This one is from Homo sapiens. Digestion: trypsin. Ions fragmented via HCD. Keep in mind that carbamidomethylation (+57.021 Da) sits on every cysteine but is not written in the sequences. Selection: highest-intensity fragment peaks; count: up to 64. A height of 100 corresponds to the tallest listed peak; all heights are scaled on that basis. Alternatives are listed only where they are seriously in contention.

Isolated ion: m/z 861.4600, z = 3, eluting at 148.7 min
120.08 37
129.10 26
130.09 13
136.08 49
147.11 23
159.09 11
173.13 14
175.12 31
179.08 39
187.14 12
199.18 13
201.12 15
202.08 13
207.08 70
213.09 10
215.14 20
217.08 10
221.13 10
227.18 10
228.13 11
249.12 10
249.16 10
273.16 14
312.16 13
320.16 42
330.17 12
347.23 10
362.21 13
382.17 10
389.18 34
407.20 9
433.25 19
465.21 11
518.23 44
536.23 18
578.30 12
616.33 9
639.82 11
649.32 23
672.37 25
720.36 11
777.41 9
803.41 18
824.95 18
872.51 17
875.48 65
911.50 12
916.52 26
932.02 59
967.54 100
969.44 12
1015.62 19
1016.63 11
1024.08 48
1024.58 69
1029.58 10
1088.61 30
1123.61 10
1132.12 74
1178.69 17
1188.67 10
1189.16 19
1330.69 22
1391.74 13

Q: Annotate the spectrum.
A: 175.12: y1 +R; 672.37: y6; 803.41: y7 +M; 1029.58: y9 +II; 1391.74: y12 +PHQ; 824.95: y14++ +TR; 875.48: y15++ +T; 932.02: y16++ +I; 967.54: y17++ +A; 1024.08: y18++ +L; 1088.61: y19++ +E; 1132.12: y20++ +S; 1188.67: y21++ +I; 207.08: b1 +(+43.01)-Y; 320.16: b2 +I; 407.20: b3 +S; 536.23: b4 +E; 649.32: b5 +L; 720.36: b6 +A; 777.41: b13++; 1123.61: y20-NH3++; 389.18: b3-H2O; 518.23: b4-H2O; 179.08: a1; 173.13: int. IS-CO; 187.14: int. IT-CO; 199.18: int. II-CO; 201.12: int. IS; 215.14: int. IT; 217.08: int. SE; 227.18: int. II; 312.16: int. ISE-H2O; 330.17: int. ISE; 136.08: Imm-Y; 1024.58: y18++ 13C; 1189.16: y21++ 13C

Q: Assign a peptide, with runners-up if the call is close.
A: (+43.01)-YISELAITTRPHQIIMPSAIER - 99%

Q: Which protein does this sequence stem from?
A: Ubiquitin carboxyl-terminal hydrolase 9X (USP9X, Q93008), residues 1968 to 1989.

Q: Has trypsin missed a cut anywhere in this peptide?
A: It has none.

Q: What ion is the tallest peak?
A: The peak at m/z 967.54 belongs to y17++, i.e. the last 17 residues (AITTRPHQIIMPSAIER), charge 2+.

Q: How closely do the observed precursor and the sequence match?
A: We calculate m/z 861.4635, so the error is -4.1 ppm.